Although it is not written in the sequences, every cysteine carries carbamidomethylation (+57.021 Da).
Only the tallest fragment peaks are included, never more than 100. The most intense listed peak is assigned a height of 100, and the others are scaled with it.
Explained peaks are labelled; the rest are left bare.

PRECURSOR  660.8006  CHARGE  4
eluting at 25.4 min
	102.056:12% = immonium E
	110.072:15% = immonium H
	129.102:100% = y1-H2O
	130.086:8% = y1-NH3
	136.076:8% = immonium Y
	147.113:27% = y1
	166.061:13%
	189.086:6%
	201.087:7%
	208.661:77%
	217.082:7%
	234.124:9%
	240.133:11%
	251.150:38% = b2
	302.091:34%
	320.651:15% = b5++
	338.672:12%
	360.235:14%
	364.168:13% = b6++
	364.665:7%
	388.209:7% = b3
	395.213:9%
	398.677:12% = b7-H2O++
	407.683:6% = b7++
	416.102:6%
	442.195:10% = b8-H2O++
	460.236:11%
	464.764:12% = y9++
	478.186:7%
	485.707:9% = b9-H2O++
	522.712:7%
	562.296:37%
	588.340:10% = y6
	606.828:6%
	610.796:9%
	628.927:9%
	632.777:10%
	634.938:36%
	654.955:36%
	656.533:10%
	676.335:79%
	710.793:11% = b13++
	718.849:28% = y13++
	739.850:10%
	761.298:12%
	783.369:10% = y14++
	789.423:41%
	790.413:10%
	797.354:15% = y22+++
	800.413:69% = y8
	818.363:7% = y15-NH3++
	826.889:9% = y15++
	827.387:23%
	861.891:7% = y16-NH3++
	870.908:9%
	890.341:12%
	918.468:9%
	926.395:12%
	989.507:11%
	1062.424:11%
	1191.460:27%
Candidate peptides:
1. IHHHDSSSSSESEYEKPDSPSAVK	99%
PTMs: none; Calculated mass: 2639.1736 Da; Precursor error: -0.1 ppm; Matched intensity: 41%; Bond coverage: 13 of 23; Measured neutral mass: 2639.173 Da; Residues the ladder does not order: I1-H2, H4-D5, S12-E13, Y14-E15, P17-D18, S19-V23

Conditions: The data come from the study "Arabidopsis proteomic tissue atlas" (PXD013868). The sample derives from Arabidopsis thaliana. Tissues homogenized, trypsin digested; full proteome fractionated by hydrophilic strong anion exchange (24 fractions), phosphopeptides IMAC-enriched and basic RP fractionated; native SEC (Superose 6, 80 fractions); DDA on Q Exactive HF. Conditions of this sample: strain: Columbia-0; genotype: wild type. Digestion: trypsin. Instrument: Q Exactive HF (fragmentation by HCD).